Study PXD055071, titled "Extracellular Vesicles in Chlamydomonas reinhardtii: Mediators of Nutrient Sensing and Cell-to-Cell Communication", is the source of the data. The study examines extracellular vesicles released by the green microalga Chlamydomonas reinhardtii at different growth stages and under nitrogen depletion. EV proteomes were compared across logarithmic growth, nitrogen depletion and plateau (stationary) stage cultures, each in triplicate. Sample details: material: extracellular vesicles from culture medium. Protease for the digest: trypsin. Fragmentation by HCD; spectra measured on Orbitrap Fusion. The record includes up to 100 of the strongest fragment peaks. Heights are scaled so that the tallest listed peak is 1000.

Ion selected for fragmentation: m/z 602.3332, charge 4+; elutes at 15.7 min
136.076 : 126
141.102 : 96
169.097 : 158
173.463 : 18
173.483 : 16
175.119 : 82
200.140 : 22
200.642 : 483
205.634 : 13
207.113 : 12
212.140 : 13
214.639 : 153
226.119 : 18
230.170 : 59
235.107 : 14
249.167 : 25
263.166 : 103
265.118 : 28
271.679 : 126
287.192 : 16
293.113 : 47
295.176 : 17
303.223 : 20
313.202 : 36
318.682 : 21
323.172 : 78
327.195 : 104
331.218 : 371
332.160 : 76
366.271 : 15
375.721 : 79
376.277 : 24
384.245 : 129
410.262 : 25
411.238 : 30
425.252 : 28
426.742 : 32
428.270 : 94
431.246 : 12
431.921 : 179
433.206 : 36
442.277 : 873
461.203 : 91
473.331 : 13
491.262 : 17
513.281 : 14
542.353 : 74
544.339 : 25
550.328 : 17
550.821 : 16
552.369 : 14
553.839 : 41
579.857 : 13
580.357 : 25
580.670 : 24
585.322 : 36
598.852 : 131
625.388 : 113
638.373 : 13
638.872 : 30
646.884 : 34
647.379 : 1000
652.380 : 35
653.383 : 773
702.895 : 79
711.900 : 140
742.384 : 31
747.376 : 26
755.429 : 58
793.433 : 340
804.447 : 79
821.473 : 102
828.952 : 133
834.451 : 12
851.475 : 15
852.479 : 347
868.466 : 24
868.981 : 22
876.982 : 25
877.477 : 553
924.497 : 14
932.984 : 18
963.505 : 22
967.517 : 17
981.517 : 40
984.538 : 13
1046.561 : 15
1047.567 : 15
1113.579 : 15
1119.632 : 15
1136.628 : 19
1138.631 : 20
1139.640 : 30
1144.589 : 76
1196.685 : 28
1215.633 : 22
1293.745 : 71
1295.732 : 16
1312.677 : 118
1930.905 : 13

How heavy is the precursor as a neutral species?
The calculation (m/z − 1.00728) × 4 returns 2405.304 Da.

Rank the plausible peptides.
[+229.1629]-TPPQPAYEPPK[+229.1629]GQDPAVR - 99%

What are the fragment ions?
{"imm(Y)": 136.076, "internal PA-28": 141.102, "internal PA": 169.097, "y1": 175.119, "internal AY-28": 207.113, "internal PQ": 226.119, "whole tag": 230.170, "internal AY": 235.107, "internal YE-28": 265.118, "internal YE": 293.113, "a1": 303.223, "internal PPQ": 323.172, "b1": 331.218, "internal PAY": 332.160, "b2-18": 410.262, "y4-17": 425.252, "b2": 428.270, "y10(3+)": 431.921, "y4": 442.277, "internal PAYE": 461.203, "internal PPQPA": 491.262, "y8(2+)": 550.328, "internal PPK[+229.1629]": 552.369, "y14(3+)": 585.322, "y9(2+)": 598.852, "a4": 625.388, "y10-18(2+)": 638.373, "y10(2+)": 647.379, "b4": 653.383, "y11-18(2+)": 702.895, "y11(2+)": 711.900, "y7": 742.384, "internal PK[+229.1629]GQD": 755.429, "y12(2+)": 793.433, "b6-17": 804.447, "b6": 821.473, "y13(2+)": 828.952, "b12-18(2+)": 852.479, "y14-18(2+)": 868.466, "y14(2+)": 877.477, "b7-17": 967.517, "y16-17(2+)": 981.517, "b7": 984.538, "b8": 1113.579, "y10": 1293.745}

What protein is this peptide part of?
Uncharacterized protein (CHLRE_16g685700v5, A8ISB6), residues 195 to 212.